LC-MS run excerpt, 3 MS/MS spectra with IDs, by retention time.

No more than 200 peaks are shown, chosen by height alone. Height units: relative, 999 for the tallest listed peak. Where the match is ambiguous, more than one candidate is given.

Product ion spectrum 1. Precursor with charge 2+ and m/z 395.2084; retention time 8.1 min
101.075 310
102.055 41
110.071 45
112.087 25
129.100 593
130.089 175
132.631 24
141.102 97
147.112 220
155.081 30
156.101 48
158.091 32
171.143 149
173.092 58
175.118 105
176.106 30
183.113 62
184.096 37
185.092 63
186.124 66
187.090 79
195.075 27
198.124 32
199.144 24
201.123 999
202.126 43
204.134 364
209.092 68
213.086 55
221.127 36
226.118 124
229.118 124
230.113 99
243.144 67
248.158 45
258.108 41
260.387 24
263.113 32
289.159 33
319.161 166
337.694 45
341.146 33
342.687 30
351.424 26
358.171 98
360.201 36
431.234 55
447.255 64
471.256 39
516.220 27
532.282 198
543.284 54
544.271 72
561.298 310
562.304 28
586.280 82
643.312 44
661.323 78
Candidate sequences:
  DLNKDGK - 99%
Elemental formula: C32H56N10O13
Fragment ions: a2 (201.123); y1-H2O (129.100); y2 (204.134); y5 (561.298); y1 (147.112); y3 (319.161); b2 (229.118); internal NKD (358.171); b5 (586.280); y5-NH3 (544.271); internal NK (243.144); y2-H2O (186.124); y4 (447.255); y5-H2O (543.284); y6²⁺ (337.694); a2+i (202.126); b4 (471.256); y5+i (562.304)

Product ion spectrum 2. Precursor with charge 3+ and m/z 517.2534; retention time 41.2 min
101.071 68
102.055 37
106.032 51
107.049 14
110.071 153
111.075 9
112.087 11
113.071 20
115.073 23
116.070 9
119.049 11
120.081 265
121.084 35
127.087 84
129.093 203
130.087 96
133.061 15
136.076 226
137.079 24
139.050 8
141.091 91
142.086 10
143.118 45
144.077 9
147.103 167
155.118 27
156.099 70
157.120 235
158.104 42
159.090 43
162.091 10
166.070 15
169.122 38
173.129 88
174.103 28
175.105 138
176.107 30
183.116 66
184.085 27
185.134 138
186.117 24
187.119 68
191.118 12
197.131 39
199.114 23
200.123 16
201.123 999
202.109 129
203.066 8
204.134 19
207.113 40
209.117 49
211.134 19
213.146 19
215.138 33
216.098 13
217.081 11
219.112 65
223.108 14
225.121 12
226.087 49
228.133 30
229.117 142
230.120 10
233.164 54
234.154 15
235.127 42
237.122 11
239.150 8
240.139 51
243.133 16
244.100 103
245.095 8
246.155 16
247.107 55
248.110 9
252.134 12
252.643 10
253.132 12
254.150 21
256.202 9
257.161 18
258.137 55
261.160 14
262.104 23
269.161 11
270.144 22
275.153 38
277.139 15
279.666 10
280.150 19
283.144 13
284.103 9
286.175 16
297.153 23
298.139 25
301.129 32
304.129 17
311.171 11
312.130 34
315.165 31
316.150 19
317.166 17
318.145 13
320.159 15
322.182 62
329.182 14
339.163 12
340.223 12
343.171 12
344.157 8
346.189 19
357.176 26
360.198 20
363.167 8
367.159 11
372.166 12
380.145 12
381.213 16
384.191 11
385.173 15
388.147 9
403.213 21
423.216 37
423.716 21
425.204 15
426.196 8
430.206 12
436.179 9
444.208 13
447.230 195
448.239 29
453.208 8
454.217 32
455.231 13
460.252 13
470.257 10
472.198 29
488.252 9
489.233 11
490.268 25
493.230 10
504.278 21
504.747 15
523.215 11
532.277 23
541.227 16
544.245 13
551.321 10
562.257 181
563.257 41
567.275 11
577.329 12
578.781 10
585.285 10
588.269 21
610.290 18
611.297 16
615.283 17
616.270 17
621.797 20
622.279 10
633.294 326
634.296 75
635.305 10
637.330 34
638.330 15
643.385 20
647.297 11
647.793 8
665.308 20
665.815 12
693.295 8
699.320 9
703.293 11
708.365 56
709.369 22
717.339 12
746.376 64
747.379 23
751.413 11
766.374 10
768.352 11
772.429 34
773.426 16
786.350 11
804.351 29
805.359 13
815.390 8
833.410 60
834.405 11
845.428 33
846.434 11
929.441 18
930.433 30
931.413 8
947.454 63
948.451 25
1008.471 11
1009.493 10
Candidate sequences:
  DISSSLNSLADSNAR - 99%
Elemental formula: C61H104N20O27
Fragment ions: a2 (201.123); y6 (633.294); y4 (447.230); y5 (562.257); b2 (229.117); y6+i (634.296); y7 (746.376); y9 (947.454); y8 (833.410); y5+i (563.257); internal SLN (315.165); y9-NH3 (930.433); b5-H2O (472.198); y9+i (948.451); b3-H2O (298.139); y7+i (747.379); internal SSS (262.104); internal SLN-H2O (297.153); y3 (360.198); b3 (316.150); y9-H2O (929.441); y6-NH3 (616.270); y6-H2O (615.283); y2 (246.155); b4-H2O (385.173); y5-H2O (544.245); y4-NH3 (430.206); b7 (717.339); y3-NH3 (343.171); immonium R-NH3 (112.087); b6-H2O (585.285); y6+2i (635.305); b2+i (230.120); internal ADSN (388.147)

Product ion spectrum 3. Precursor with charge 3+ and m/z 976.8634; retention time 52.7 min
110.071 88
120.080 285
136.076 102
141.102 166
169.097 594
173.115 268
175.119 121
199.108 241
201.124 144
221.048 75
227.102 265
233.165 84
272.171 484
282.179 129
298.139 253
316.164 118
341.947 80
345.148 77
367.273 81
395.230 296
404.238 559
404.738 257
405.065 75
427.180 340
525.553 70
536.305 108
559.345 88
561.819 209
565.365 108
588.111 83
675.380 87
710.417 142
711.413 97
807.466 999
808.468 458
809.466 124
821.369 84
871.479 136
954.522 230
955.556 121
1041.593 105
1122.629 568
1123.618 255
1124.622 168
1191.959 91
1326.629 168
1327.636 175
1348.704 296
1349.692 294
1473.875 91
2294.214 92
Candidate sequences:
  LFTDPLALLGLPAEEPEPAFPPVLEPR - 90%
Elemental formula: C139H214N30O39
Fragment ions: y7 (807.466); internal PA (169.097); y10 (1122.629); y7²⁺ (404.238); y2 (272.171); y7+i (808.468); internal PAEE (427.180); y12 (1348.704); y7-H2O²⁺ (395.230); immonium F (120.080); internal EP (227.102); y7²⁺+i (404.738); internal PAE (298.139); internal EP-CO (199.108); y8 (954.522); y10²⁺ (561.819); internal PA-CO (141.102); y6 (710.417); b8 (871.479); internal PLA (282.179); y7+2i (809.466); y1 (175.119); internal PAF (316.164); internal PLALLG (565.365); internal PPVLE (536.305); b10 (1041.593); a2 (233.165)

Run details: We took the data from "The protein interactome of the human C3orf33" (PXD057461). The sample is from Homo sapiens. The study maps the protein interaction partners of the poorly characterised human protein C3orf33. U2OS cells stably expressing C3orf33 with an N-terminal or C-terminal 3xFlag tag were used for anti-Flag affinity purification followed by mass spectrometry. Recorded for this sample: strain: U2OS; material: cells; genotype: stable expression of 3xFlag-tagged C3orf33; treatment: anti-Flag affinity purification; medium: DMEM high glucose with 10% FBS; extract: anti-Flag bead eluate (3xFlag peptide competition). The peptides come from proteins digested with trypsin. MS/MS acquired on Q Exactive.